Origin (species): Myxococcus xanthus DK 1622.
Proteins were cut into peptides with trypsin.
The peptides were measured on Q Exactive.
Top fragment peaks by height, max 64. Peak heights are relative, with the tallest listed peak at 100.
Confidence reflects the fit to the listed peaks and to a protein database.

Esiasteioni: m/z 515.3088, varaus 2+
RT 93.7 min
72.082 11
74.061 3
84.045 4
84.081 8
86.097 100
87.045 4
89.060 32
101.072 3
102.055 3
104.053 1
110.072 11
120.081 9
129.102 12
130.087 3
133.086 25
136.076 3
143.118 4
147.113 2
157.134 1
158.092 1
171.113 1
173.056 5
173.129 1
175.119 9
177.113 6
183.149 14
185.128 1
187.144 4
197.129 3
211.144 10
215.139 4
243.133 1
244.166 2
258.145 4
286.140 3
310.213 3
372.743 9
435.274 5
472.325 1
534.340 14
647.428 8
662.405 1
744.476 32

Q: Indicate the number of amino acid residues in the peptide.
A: Residues: 9.

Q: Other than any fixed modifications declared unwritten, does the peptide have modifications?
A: No, none.

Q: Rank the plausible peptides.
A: DGLPLVLFR
Estimated confidence: 99%

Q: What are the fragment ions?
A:
* 175.119 = y1
* 435.274 = y3
* 534.340 = y4
* 647.428 = y5
* 744.476 = y6
* 372.743 = y6^2
* 173.056 = b2
* 286.140 = b3
* 158.092 = y1-NH3
* 258.145 = a3
* 143.118 = GL-CO internal
* 171.113 = GL internal
* 183.149 = LP-CO internal
* 211.144 = LP internal
* 310.213 = PLV internal
* 72.082 = imm. V
* 86.097 = imm. L/I
* 120.081 = imm. F

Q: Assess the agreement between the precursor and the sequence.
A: m/z (calc) = 515.3082; error = +1.1 ppm.

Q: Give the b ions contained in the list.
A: b2 and b3.

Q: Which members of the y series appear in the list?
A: y1, y3, y4, y5 and y6.